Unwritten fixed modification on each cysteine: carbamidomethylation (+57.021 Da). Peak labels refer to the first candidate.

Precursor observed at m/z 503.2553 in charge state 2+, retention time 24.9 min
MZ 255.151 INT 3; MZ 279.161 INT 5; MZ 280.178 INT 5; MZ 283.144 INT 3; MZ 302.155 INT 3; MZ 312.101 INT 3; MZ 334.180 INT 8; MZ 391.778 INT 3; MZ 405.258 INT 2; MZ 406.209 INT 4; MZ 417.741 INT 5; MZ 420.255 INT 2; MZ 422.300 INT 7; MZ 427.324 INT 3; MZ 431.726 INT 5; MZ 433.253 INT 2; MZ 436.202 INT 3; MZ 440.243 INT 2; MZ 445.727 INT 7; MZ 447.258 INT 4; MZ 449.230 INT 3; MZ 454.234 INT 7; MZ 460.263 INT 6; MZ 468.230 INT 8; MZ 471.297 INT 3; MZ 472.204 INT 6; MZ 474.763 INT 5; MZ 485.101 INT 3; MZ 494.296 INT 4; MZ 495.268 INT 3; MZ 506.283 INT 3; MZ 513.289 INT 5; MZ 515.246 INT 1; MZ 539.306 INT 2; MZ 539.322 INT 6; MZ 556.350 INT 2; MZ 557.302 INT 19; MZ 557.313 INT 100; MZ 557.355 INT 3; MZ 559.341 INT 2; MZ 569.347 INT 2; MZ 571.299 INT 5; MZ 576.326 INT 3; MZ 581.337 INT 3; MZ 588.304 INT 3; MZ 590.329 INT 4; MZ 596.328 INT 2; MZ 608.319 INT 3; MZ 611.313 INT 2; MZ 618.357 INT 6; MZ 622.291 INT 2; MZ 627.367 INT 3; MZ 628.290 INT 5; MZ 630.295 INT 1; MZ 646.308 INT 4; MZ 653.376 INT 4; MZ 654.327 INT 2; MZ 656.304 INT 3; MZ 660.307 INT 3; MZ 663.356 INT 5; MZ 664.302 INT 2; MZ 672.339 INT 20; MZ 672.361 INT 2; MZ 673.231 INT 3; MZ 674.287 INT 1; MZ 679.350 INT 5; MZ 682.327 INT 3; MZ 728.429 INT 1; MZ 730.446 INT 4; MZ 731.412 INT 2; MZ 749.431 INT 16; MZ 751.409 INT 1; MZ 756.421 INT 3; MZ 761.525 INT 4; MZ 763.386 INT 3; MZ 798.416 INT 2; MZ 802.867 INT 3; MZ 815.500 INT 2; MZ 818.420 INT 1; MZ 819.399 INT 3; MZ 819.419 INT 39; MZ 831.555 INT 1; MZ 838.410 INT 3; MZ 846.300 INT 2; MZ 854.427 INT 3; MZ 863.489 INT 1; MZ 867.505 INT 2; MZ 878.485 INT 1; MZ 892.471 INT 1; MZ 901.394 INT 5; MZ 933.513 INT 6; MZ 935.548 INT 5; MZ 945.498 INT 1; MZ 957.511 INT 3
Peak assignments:
y4	460.263
y5 +P	557.302
y5^2	279.161
y6 +D	672.339
y7 +F	819.399
b3 +SVF	334.180
y2-NH3	255.151
y5-H2O	539.306
y6-H2O	654.327
Sequence: SVFDPSTPR, 90%
Modifications: none; Theoretical neutral mass: 1004.4927 Da; Explained intensity: 14%; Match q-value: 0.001; Order not shown by the fragments: S1-V2, S6-R9

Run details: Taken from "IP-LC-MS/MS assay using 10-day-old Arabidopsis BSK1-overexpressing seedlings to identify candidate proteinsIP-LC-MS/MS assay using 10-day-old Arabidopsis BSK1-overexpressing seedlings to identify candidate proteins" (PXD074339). Material from Arabidopsis thaliana was analysed. The study seeks proteins that interact with the kinase BSK1 in Arabidopsis. The sample: material: seedlings; time: 10 days; extract: anti-GFP immunoprecipitation. Digest: trypsin. For these measurements the instrument was timsTOF Pro and fragmentation was done by CID.